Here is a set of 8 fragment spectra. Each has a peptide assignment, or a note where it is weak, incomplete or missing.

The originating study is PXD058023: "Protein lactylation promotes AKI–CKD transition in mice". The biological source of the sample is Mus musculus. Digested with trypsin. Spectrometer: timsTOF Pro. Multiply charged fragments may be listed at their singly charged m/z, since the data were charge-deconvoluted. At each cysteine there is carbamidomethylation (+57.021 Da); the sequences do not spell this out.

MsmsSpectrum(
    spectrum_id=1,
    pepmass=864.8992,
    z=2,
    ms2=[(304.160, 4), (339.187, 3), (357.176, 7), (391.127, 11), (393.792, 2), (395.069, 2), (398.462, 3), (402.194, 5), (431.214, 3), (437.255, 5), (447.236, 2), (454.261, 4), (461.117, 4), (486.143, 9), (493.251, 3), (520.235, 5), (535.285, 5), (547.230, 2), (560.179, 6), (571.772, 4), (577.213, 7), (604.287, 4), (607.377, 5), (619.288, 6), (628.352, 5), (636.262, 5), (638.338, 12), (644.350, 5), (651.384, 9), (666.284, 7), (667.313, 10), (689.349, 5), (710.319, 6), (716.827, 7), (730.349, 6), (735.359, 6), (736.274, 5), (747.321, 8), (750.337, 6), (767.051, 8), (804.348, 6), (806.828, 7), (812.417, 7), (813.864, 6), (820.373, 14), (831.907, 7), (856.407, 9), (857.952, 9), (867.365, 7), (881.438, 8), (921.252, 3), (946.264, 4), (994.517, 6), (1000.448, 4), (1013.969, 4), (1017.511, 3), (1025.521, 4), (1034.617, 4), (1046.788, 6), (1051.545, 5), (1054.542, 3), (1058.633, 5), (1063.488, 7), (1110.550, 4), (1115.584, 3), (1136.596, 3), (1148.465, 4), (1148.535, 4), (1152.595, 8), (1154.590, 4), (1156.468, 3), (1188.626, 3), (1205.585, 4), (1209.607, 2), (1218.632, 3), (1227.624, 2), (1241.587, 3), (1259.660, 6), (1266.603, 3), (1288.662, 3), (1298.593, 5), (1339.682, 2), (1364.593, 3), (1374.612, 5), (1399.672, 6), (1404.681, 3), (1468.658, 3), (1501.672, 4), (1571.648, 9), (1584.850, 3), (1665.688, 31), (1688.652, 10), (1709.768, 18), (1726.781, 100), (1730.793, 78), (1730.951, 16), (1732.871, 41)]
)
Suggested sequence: TCEWTGLKFSNDGK(hib)
Confidence in the match: 0.20
Could also be: TCEWTGLK(hib)FSNDGK (0.20)
Positional isomers that this scan does not fully resolve.
Marked peaks for the leading candidate: b3 391.13; b4 577.21; y7 881.44; y8 994.52; y9 1051.55; y10 1152.60

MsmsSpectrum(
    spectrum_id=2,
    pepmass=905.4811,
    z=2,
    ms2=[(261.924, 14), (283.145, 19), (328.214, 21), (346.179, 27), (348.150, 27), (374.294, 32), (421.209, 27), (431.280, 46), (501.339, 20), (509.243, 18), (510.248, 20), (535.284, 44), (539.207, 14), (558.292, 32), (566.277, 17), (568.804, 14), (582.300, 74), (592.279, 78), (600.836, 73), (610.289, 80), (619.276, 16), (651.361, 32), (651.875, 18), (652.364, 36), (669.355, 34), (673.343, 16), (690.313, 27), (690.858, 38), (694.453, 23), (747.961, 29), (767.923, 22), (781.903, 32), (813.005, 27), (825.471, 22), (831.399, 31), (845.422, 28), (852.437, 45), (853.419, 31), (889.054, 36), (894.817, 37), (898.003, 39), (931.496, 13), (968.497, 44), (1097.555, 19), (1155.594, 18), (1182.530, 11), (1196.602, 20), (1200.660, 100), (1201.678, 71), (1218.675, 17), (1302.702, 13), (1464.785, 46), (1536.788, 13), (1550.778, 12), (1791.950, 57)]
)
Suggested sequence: TMLYTPQEMK(hib)QIIK
Confidence in the match: 0.35
Marked peaks: b3 346.18; y4 501.34; b4 509.24; b5-H2O 592.28; y9²⁺ 600.84; b5 610.29; y10²⁺ 651.36; y9 1200.66; y11 1464.79

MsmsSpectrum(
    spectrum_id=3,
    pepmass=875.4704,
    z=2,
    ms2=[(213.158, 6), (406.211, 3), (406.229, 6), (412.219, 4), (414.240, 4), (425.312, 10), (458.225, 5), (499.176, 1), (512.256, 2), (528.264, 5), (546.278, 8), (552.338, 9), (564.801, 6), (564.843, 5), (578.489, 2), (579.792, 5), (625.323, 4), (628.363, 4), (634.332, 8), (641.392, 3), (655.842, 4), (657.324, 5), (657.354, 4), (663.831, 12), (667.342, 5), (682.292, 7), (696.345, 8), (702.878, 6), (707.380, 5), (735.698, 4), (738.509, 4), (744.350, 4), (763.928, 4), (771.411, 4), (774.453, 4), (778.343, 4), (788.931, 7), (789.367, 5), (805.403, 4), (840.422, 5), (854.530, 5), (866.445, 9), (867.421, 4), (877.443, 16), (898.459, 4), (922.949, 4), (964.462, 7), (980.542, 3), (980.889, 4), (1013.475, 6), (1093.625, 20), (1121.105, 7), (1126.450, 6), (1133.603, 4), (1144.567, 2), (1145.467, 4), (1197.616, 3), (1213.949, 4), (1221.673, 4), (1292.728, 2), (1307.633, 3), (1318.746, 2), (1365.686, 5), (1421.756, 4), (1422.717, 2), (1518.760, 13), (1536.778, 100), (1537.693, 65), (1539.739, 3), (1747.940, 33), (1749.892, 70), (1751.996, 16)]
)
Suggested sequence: GSLAEAQIYLDKVEK(hib)
Confidence in the match: 0.35
Marked peaks: b5 458.23; b7 657.32; y11-NH3²⁺ 702.88; parent-H2O²⁺ 866.45; y7 980.54; y8 1093.63; b11-NH3 1144.57; y9 1221.67; y10 1292.73; y11 1421.76

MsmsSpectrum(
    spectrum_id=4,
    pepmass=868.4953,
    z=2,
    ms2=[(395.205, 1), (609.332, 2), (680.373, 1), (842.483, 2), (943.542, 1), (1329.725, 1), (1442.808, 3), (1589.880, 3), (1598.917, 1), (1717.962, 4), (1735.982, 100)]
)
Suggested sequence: HSAVK(hib)ALTGGIAHLFK
Confidence in the match: 0.40
Marked peaks: b4 395.21; b5 609.33; b6 680.37; y8 842.48; y9 943.54; b13 1329.73; b14 1442.81; b15 1589.88; y15 1598.92; parent 1735.98

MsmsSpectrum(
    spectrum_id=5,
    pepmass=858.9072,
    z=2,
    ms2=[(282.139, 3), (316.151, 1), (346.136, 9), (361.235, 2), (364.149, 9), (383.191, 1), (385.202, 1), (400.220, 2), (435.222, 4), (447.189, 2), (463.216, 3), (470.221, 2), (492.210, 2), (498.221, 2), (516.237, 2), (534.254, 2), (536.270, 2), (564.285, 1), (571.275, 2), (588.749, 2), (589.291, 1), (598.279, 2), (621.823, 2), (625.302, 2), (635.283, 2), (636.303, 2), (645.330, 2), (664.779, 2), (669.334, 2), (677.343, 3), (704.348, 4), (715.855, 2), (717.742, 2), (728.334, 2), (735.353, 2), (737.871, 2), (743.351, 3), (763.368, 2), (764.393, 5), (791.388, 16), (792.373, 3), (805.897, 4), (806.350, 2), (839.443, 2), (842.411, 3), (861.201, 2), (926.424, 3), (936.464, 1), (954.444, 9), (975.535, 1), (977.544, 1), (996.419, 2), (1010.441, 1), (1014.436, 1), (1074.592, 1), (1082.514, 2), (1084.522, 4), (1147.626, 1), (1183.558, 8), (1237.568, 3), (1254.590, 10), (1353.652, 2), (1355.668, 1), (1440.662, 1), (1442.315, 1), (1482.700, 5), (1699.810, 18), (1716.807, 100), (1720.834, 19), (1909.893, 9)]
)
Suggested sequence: FSEVATQYSEDK(hib)AR
Confidence in the match: 0.85
PTMs: hydroxyisobutyrylation on K12
Monoisotopic mass: 1715.8002 Da
Mass error: -0.2 ppm
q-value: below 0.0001
Source protein: Peptidyl-prolyl cis-trans isomerase NIMA-interacting 4 (Pin4, Q9CWW6)
Species: Mus musculus
Marked peaks: internal SEV 316.15; b3-H2O 346.14; b3 364.15; internal VATQ 400.22; a4 435.22; b4 463.22; b5-H2O 516.24; b5 534.25; y11²⁺ 677.34; y5 704.35; b7 763.37; y6 791.39; b8 926.42; y7 954.44; b9-NH3 996.42; y8 1082.51; y9 1183.56; y10-NH3 1237.57; y10 1254.59; y11 1353.65; y12 1482.70; parent 1716.81

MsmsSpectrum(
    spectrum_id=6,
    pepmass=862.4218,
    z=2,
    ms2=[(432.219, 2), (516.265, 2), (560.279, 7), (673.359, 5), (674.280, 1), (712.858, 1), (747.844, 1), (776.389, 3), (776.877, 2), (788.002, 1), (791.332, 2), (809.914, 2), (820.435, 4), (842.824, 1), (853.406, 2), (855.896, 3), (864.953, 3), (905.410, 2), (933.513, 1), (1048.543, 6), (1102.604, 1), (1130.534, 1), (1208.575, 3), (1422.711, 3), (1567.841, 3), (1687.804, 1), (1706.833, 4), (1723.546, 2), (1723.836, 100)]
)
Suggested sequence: TAEK(hib)CDLFIQEGAR
Confidence in the match: 0.90
PTMs: hydroxyisobutyrylation on K4
Monoisotopic mass: 1722.8247 Da
Mass error: +2.5 ppm
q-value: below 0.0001
Source protein: Cytokine-like nuclear factor N-PAC (Glyr1, D3YYT1)
Species: Mus musculus
Marked peaks: y4 432.22; b4 516.27; y5 560.28; y6 673.36; y12²⁺ 776.39; b6 791.33; y7 820.44; parent-H2O²⁺ 853.41; y8 933.51; y9 1048.54; y10 1208.58; y11 1422.71; parent 1723.84

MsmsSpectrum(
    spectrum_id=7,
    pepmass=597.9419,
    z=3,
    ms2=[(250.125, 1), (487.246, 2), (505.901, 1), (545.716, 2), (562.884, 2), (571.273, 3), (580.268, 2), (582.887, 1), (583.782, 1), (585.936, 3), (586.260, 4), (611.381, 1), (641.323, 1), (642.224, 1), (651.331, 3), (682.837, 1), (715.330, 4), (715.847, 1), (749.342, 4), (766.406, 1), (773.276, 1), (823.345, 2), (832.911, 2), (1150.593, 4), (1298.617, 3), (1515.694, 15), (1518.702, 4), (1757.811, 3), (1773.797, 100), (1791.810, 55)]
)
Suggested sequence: EFSM(ox)MFK(hib)HFDKDK
Confidence in the match: 0.20
Could also be: EFSM(ox)MFKHFDK(hib)DK (0.10); EFSMM(ox)FK(hib)HFDKDK (0.05)
Positional isomers that this scan does not fully resolve.
Marked peaks for the leading candidate: y4-H2O 487.25; y11³⁺ 505.90; y9²⁺ 641.32; b5 642.22; y11-H2O²⁺ 749.34; b12²⁺ 823.35; y8 1150.59; y11 1515.69; parent 1791.81

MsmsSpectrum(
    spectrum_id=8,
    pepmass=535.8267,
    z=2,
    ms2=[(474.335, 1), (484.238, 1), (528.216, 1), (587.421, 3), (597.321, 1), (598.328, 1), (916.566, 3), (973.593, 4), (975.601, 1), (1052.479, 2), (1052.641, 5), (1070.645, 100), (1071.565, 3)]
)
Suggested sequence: PGTDLLK(hib)LK
Confidence in the match: 0.35
Marked peaks: y3 474.34; b5 484.24; y4 587.42; b6 597.32; y7 916.57; y8 973.59; parent 1070.65